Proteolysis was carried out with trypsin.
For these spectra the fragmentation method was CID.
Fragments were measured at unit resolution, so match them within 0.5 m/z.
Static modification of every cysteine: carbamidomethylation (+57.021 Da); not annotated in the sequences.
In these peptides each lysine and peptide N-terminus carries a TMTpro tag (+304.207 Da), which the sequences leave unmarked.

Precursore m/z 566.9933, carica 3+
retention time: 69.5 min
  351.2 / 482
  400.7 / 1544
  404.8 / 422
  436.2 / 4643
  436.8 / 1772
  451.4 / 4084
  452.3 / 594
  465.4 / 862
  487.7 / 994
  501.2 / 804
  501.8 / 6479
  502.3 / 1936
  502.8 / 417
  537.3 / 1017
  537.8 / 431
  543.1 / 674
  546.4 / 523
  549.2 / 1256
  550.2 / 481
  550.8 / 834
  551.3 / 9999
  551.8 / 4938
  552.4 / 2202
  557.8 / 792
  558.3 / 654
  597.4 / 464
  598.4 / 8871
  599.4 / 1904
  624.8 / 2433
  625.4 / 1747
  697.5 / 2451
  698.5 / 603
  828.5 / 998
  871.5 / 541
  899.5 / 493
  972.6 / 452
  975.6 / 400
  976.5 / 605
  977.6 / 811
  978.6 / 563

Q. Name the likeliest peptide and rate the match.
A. AHGMVAMVFK - 99%

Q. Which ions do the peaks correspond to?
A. 551.3 is b8++, 598.4 is y2, 501.8 is b7++, 436.2 is b6++, 451.4 is y1, 697.5 is y3, 624.8 is b9++, 599.4 is y2 isotope, 400.7 is b5++, 828.5 is y4, 698.5 is y3 isotope, 452.3 is y1 isotope, 871.5 is b6, 899.5 is y5, 351.2 is b4++

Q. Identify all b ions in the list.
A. b4, b5, b6, b7, b8 and b9.

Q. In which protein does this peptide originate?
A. Wings apart-like protein homolog (WAPL, Q7Z5K2), residues 696 to 705.

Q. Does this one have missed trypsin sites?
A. There are none.